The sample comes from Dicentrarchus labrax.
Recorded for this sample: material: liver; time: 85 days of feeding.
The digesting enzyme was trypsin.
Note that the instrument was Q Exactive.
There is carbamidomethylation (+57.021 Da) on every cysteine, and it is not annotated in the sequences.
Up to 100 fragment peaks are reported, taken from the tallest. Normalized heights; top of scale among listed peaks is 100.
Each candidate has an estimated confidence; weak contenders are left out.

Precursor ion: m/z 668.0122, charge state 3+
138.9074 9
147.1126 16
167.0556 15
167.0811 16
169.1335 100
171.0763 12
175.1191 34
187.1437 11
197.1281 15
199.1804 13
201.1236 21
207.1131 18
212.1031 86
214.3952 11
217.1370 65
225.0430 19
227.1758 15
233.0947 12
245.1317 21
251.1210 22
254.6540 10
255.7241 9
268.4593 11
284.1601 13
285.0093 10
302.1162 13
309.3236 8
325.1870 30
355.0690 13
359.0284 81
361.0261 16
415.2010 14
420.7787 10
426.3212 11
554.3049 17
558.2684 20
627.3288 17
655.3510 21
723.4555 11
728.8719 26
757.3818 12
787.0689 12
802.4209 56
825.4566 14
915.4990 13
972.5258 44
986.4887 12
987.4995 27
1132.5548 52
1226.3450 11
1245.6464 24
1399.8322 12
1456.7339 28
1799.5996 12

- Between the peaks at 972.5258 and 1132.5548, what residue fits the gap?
  Taking the difference yields 160.0290, in agreement with cysteine (C) with carbamidomethylation, residue mass 160.0306.

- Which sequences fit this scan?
  LMTSLPNLCGIFTHLER (prob. 99%)

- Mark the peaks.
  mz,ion
175.1191,y1
217.1370,a2
245.1317,b2
325.1870,int(LPN)
415.2010,b4-H2O
554.3049,y4
558.2684,y9-NH3(2+)
655.3510,y5
728.8719,y12(2+)
802.4209,y6
915.4990,y7
972.5258,y8
1132.5548,y9
1245.6464,y10
1456.7339,y12